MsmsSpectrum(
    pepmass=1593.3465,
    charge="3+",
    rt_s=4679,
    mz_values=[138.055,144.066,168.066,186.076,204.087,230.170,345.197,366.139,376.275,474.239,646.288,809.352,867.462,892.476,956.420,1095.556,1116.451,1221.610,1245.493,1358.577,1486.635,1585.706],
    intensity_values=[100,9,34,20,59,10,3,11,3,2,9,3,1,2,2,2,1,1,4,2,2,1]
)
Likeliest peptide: no confident match
Measured neutral mass: 4777.018 Da

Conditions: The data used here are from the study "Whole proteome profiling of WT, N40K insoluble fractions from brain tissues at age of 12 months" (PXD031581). Taxon: Mus musculus. Experimental condition: run type: fraction series; material: hippocampus; time: 12 months of age; extract: RIPA-insoluble fraction (8 M urea, 2% SDS); tmt mix: wild type and N40K transgenic; fraction: 30. Digestion enzyme: trypsin. These are HCD spectra acquired on Q Exactive HF.